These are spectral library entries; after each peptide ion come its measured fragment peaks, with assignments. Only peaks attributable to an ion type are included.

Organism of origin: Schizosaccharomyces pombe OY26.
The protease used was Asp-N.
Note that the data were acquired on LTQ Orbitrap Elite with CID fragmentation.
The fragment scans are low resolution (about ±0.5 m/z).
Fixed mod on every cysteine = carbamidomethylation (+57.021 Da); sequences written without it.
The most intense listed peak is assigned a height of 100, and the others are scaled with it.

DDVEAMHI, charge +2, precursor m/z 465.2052
203.07 5 a2
230.99 25 b2
269.27 15 y2
302.27 10 a3
312.07 4 b3-H2O
330.10 25 b3
350.13 15 y6++
400.21 21 y3
401.15 4 y3 isotope
471.26 31 y4
472.44 3 y4 isotope
512.23 3 b5-H2O
530.22 9 b5
582.32 9 y5-H2O
600.36 100 y5
601.33 10 y5 isotope
661.23 9 b6
699.35 45 y6
798.44 4 b7
ID confidence: 0.99

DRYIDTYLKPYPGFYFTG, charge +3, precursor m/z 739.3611
469.19 10 y4-H2O
631.93 33 b15+++
633.51 5 b10++
663.26 19 b5
664.22 5 b5 isotope
681.07 52 b16+++
705.78 26 b11-H2O++
714.59 20 b17+++ or b11++
764.35 10 b6
770.38 14 y7-H2O
788.40 12 y7
865.77 100 b14++
927.40 19 b7
946.78 24 b15++
1020.28 19 b16++
1030.41 16 y9-H2O
1031.36 11 y9-H2O isotope
1040.49 54 b8
1041.48 32 b8 isotope
1048.59 6 y9
ID confidence: 0.99

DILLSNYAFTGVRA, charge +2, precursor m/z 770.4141
229.04 11 b2
246.07 14 y2
342.16 39 b3
402.21 26 y4
455.26 19 b4
503.31 60 y5
650.32 68 y6
651.47 21 y6 isotope
703.36 13 y7-H2O
721.42 85 y7
722.43 11 y7 isotope
726.09 51 b13++
802.42 12 b7-NH3
819.41 40 b7
820.61 13 b7 isotope
873.42 18 b8-NH3
884.48 41 y8
890.43 37 b8
891.52 11 b8 isotope
998.49 37 y9
1020.47 13 b9-NH3
1037.45 27 b9
1085.48 100 y10
1086.51 19 y10 isotope
1121.52 10 b10-NH3
1138.49 19 b10
1198.55 33 y11
1199.62 10 y11 isotope
1294.67 45 b12
1295.69 21 b12 isotope
ID confidence: 0.99

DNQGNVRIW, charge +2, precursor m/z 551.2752
230.04 24 b2
318.35 22 y2
474.32 99 y3
511.19 19 b5-H2O
573.39 49 y4
628.40 51 b6
687.37 29 y5
744.45 100 y6
784.40 39 b7
872.54 23 y7
897.49 71 b8
ID confidence: 0.99